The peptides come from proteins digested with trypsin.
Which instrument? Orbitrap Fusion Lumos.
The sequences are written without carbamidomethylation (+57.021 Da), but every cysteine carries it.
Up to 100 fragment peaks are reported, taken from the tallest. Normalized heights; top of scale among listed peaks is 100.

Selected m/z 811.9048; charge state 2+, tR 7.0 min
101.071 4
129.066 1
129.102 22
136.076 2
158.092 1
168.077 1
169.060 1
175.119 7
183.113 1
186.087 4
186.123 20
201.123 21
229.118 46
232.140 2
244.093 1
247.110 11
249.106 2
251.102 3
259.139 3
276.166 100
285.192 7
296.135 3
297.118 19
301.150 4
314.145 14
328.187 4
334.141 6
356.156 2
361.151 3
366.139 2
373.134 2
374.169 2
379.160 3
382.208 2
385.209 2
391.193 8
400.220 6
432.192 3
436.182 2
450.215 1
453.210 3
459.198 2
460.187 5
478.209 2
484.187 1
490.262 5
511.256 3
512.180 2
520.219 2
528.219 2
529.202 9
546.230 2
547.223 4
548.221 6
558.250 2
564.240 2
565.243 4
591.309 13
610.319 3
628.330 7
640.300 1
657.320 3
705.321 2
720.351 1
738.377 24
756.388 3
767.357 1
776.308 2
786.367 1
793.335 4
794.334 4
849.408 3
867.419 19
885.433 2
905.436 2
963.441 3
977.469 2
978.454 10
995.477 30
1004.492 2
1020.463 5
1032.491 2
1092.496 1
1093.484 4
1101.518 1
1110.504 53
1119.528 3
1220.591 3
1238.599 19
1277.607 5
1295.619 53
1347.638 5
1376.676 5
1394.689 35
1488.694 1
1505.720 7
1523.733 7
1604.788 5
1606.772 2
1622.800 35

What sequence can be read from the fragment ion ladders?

The precursor at m/z 811.9048, charge 2+, has a neutral mass of 1621.795 Da.

y ladder from the C-terminus, baseline water + proton = 19.018:
y1 175.119: +156.101 = R
y2 276.166: +101.047 = T
y3 391.193: +115.027 = D
y4 490.262: +99.069 = V
y5 591.309: +101.047 = T
y6 738.377: +147.068 = F
y7 867.419: +129.042 = E
y8 995.477: +128.058 = Q
y9 1110.504: +115.027 = D
y10 1238.599: +128.095 = K
y11 1295.619: +57.020 = G
y12 1394.689: +99.070 = V
y13 1523.733: +129.044 = E
From the last y ion to the whole peptide (MH+): 99.07 = V

b-ion ladder, read starting at the N-terminus, from a single proton (1.007):
b2 229.118: +228.111 = a gap that fits D + L/I, or E + V, or M + P (order open)
b3 328.187: +99.069 = V
b4 385.209: +57.022 = G
b6 628.330: +243.121 = a gap that fits D + K, or R + S (order open)
b7 756.388: +128.058 = Q
b8 885.433: +129.045 = E
b9 1032.491: +147.058 = F
b? 1347.638: +315.147 = an unread stretch
Between the last b ion and the whole peptide (MH+ - H2O): 257.15 = a gap that fits E + K, or R + T (order open)

The matched peptide reads VEVGKDQEFTVDTR and has a calculated mass of 1621.795 Da.

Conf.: almost certain, 99%
Peak identities: y2 276.166, y9 1110.504, y11 1295.619, b2 229.118, precursor 1622.800, y12 1394.689, y8 995.477, y6 738.377, a2 201.123, internal GK 186.123, y7 867.419, y10 1238.599, y5 591.309, y8-NH3 978.454, y3 391.193, y1 175.119, b6 628.330, y13-H2O 1505.720, y13 1523.733, internal VGK 285.192, internal VGKD 400.220, b12 1347.638, y12-H2O 1376.676, y4 490.262, y11-H2O 1277.607, b3 328.187, internal GKD 301.150, y9-NH3 1093.484, immonium Q 101.071, b6-H2O 610.319, y2-NH3 259.139, y7-H2O 849.408, y10-H2O 1220.591, b7 756.388, y8-H2O 977.469, b8 885.433, internal DQE 373.134, b4 385.209, y3-NH3 374.169, b9 1032.491, y1-NH3 158.092, internal DQ 244.093, y9-H2O 1092.496